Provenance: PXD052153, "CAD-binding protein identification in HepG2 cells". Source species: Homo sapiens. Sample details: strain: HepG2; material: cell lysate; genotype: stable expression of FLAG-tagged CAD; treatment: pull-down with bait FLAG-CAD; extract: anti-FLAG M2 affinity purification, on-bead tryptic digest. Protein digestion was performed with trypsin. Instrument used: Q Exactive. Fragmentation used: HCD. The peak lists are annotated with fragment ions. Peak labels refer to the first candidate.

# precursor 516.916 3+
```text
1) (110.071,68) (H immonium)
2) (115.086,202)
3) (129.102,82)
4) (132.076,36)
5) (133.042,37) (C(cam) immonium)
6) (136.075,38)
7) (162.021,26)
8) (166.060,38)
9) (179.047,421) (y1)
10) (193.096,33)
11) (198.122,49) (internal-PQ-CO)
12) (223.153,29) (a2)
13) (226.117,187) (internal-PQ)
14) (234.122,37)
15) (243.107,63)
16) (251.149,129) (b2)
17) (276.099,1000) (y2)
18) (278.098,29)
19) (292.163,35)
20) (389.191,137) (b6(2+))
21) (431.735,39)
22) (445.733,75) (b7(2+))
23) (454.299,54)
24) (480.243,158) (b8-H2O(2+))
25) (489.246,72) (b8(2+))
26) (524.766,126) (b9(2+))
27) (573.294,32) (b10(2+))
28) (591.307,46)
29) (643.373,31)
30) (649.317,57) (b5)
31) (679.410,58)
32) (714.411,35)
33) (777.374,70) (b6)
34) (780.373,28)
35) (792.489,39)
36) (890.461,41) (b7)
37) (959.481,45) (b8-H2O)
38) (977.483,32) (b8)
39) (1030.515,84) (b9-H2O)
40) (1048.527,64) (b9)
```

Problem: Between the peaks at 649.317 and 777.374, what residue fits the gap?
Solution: The observed gap, 128.057, agrees with the residue mass of glutamine (Q), 128.059.

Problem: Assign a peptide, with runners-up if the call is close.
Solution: LHNFHQLSAPQPC[Carbamidomethyl]
Reliability: 99%

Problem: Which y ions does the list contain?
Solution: y1 and y2.

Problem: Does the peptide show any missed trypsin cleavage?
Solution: No.

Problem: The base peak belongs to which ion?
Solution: m/z 276.099 = y2; the last 2 residues (PC), charge 1+.

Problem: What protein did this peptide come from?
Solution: Protein arginine N-methyltransferase 5 (PRMT5, O14744), residues 506 to 518.